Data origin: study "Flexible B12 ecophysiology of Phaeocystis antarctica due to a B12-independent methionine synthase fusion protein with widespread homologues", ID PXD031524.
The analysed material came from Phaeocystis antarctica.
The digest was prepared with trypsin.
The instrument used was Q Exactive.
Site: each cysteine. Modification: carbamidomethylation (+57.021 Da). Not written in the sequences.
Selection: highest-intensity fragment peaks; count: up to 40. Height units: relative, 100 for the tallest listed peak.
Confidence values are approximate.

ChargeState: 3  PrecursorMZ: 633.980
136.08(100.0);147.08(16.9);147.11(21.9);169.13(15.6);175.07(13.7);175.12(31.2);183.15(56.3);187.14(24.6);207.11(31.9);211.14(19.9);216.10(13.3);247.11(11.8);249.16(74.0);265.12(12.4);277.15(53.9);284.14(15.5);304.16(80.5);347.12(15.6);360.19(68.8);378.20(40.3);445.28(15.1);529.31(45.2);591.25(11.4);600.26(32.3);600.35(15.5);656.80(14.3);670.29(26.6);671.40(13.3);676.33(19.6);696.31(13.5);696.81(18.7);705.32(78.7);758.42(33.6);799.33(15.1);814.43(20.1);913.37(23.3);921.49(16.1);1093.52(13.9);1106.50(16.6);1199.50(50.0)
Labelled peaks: 175.12 (y1), 304.16 (y2), 670.29 (y5), 799.33 (y6), 913.37 (y7), 1199.50 (y10), 600.26 (y10++), 656.80 (y11++), 705.32 (y12++), 277.15 (b2), 378.20 (b3), 591.25 (y10-H2O++), 696.81 (y12-NH3++), 360.19 (b3-H2O), 249.16 (a2), 183.15 (internal IP-CO), 211.14 (internal IP), 247.11 (internal YT-H2O), 265.12 (internal YT), 136.08 (immonium Y)
Suggested sequence: LYTIPIGTQNEHNDER
ID confidence: 0.99
Modifications: none | Formula: C81H126N24O29 | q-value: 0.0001 | Protein: Uncharacterized protein (PANT1444_LOCUS1888, A0A7S0HAM3) | Protein's organism: Phaeocystis antarctica | Precursor neutral mass: 1898.918 Da | Order not fixed by the main ion series: L1-Y2, G7-Q9, H12-D14
Likely interfering peptide: SSGDYSAAPWVK (2+, m/z 634.30): 147.11 (y1), 175.07 (b2), 347.12 (b4), 529.31 (y4), 600.35 (y5), 758.42 (y7), 921.49 (y8)